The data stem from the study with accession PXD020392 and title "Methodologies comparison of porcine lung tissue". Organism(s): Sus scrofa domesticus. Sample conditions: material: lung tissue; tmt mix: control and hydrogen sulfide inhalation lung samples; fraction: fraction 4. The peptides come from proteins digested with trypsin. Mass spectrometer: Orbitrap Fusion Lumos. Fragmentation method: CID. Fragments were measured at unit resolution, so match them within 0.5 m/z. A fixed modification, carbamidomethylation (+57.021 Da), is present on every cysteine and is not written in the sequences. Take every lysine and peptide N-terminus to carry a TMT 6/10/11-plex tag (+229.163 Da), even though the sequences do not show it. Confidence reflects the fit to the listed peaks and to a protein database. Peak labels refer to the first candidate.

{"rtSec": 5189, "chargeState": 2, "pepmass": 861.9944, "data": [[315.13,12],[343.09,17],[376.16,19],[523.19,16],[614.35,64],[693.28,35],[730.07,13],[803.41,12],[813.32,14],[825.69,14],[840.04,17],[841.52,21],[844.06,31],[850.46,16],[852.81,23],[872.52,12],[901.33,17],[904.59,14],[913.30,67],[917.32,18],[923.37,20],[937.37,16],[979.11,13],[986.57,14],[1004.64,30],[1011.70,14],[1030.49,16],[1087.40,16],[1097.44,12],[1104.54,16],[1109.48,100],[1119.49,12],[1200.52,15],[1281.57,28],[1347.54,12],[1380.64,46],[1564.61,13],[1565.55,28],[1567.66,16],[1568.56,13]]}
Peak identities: 1109.48 = y7 | 614.35 = b4 | 1380.64 = y10 | 693.28 = y4 | 1281.57 = y9 | 852.81 = precursor-H2O^2+ | 923.37 = y6 | 376.16 = y1 | 343.09 = b1 | 901.33 = b6 | 523.19 = y2 | 1030.49 = b7 | 1087.40 = b8 | 1200.52 = b9 | 1347.54 = b10 | 315.13 = a1
What it could be:
#1 IVGDWTEGLFK [99%]
Mods: only the fixed ones
Elemental formula: C76[13C]8H129N15[15N]2O21
Error: -0.9 ppm
Share of listed intensity explained: 50%
Bond coverage: 9 of 10
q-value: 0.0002
Order not shown by the fragments: G3-D4